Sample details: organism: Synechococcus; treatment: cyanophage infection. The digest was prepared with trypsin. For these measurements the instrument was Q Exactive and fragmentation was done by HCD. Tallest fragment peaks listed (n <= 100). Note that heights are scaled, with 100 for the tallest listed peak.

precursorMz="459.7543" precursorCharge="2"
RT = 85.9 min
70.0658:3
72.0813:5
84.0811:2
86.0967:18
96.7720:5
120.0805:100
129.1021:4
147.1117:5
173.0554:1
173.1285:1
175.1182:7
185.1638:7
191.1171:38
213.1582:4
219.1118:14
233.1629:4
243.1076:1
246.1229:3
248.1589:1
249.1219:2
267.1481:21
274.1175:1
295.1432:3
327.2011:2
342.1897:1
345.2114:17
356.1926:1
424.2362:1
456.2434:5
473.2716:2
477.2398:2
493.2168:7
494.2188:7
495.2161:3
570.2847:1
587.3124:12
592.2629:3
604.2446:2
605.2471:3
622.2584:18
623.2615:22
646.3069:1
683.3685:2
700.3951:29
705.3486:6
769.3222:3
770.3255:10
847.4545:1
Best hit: AFLNQPTK
Confidence in the match: 99%
Mods: none
Formula: C42H67N11O12
Theoretical neutral mass: 917.4971 Da
Explained intensity: 63%
Bond coverage: 7 of 7
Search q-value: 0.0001
Observed mass: 917.494 Da
Order not fixed by the main ion series: none
Explained peaks:
70.0658,imm. P
84.0811,imm. K-NH3
86.0967,imm. L/I
120.0805,imm. F
129.1021,y(1)-H2O+
147.1117,y(1)+
191.1171,a(2)+
219.1118,b(2)+
243.1076,NQ internal
248.1589,y(2)+
327.2011,y(3)-H2O+
342.1897,y(6)-NH3++
345.2114,y(3)+
356.1926,LNQ internal
424.2362,y(7)++
456.2434,y(4)-NH3+
473.2716,y(4)+
570.2847,y(5)-NH3+
587.3124,y(5)+
683.3685,y(6)-NH3+
700.3951,y(6)+
847.4545,y(7)+